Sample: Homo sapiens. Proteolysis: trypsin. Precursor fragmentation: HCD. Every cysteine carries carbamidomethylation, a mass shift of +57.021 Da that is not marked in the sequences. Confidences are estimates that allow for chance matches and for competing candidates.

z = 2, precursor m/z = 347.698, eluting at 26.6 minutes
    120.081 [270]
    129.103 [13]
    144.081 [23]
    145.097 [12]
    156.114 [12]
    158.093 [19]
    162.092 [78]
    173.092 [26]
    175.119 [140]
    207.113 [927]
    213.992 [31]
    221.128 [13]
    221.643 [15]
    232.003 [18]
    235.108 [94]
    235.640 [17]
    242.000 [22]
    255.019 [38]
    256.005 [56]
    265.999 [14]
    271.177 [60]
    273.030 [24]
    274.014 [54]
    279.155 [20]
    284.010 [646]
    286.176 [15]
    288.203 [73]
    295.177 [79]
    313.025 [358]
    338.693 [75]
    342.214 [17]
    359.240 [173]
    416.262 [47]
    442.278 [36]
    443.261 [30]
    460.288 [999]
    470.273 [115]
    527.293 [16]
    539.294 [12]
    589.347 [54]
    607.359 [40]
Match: SFTALR
Assignment confidence: firm, 99%
Elemental formula: C31H51N9O9 | Calculated mass: 693.3810 Da | Explained intensity: 66% | Backbone bonds with an ion: 5 of 5 | Neutral mass: 693.381 Da | Stretches of unproven order: none
Assignments:
- 175.119: y1
- 288.203: y2
- 359.240: y3
- 460.288: y4
- 607.359: y5
- 235.108: b2
- 158.093: y1-NH3
- 271.177: y2-NH3
- 342.214: y3-NH3
- 442.278: y4-H2O
- 443.261: y4-NH3
- 221.643: y4-H2O(2+)
- 589.347: y5-H2O
- 295.177: y5-H2O(2+)
- 207.113: a2
- 338.693: precursor-H2O(2+)
- 145.097: internal TA-CO
- 173.092: internal TA
- 286.176: internal TAL
- 120.081: Imm-F